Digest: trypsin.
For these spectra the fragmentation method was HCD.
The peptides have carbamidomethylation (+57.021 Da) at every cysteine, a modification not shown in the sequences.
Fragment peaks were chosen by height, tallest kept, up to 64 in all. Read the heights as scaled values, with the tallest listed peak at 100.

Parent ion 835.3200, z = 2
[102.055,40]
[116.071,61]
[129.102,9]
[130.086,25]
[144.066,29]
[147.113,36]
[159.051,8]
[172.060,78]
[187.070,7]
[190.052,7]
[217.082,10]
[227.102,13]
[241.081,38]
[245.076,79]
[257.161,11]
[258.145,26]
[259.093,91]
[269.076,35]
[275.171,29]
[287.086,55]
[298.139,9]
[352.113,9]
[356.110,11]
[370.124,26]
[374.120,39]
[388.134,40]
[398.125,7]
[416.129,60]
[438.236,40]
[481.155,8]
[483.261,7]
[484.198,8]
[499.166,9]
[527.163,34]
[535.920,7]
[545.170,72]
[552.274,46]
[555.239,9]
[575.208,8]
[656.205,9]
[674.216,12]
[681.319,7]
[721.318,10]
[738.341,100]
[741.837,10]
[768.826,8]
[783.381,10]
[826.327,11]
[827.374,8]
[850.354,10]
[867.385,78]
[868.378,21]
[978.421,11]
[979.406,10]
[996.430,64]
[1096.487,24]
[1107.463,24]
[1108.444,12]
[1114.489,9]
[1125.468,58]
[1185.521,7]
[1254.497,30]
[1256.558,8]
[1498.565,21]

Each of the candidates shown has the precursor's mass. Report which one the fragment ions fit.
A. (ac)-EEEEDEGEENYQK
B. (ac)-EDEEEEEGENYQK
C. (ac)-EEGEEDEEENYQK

Selected: B, (ac)-EDEEEEEGENYQK.

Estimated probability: 0.99
Ions assigned: 147.113 [y_1]; 275.171 [y_2]; 438.236 [y_3]; 552.274 [y_4]; 681.319 [y_5]; 738.341 [y_6]; 867.385 [y_7]; 996.430 [y_8]; 1125.468 [y_9]; 1254.497 [y_10]; 1498.565 [y_12]; 172.060 [b_1]; 287.086 [b_2]; 416.129 [b_3]; 545.170 [b_4]; 674.216 [b_5]; 129.102 [y_1-18]; 130.086 [y_1-17]; 257.161 [y_2-18]; 258.145 [y_2-17]; 721.318 [y_6-17]; 850.354 [y_7-17]; 978.421 [y_8-18]; 979.406 [y_8-17]; 1107.463 [y_9-18]; 1108.444 [y_9-17]; 269.076 [b_2-18]; 398.125 [b_3-18]; 527.163 [b_4-18]; 656.205 [b_5-18]; 144.066 [a_1]; 259.093 [a_2]; 388.134 [a_3]; 826.327 [parent-18^2+]; 187.070 [int EG]; 217.082 [int DE-28]; 245.076 [int DE]; 356.110 [int DEE-18]; 374.120 [int DEE]; 102.055 [imm E]